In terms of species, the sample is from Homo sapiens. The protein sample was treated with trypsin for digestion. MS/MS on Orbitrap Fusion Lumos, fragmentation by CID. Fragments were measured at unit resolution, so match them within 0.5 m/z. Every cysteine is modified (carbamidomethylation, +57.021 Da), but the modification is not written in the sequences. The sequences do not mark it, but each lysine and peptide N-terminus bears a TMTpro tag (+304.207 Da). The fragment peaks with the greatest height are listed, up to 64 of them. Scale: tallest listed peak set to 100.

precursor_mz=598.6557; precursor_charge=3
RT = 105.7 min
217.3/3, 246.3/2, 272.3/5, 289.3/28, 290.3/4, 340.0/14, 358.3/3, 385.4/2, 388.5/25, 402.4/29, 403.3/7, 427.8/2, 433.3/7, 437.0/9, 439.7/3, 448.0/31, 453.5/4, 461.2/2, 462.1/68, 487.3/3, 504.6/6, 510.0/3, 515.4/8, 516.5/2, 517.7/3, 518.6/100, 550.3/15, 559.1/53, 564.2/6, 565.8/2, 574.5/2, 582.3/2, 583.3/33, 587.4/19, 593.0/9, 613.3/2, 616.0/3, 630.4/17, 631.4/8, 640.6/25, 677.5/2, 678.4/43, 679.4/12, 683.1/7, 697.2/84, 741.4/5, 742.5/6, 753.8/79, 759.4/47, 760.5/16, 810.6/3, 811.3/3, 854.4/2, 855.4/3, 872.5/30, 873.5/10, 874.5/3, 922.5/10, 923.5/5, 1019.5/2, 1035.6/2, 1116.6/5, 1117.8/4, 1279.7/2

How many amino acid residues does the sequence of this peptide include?
12 amino acid residues.

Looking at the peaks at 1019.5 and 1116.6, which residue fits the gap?
The peaks are 97.1 apart, matching proline (P) with residue mass 97.1.

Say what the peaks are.
289.3 y2; 402.4 y3; 515.4 y4; 630.4 y5; 759.4 y6; 872.5 y7; 437.0 y7++; 1019.5 y8; 1116.6 y9; 559.1 y9++; 616.0 y10++; 433.3 b1; 678.4 b3; 340.0 b3++; 388.5 b4++; 922.5 b5; 462.1 b5++; 1035.6 b6; 518.6 b6++; 583.3 b7++; 1279.7 b8; 640.6 b8++; 697.2 b9++; 753.8 b10++; 810.6 b11++; 613.3 y5-NH3; 741.4 y6-H2O; 593.0 parent-H2O+++; 403.3 y3 13C; 516.5 y4 13C; 679.4 b3 13C; 760.5 y6 13C; 873.5 y7 13C; 923.5 b5 13C

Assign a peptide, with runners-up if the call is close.
QMNPFIEDILNR
Estimated confidence: 99%
Other candidates: nothing close

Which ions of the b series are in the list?
b1, b3, b4, b5, b6, b7, b8, b9, b10 and b11.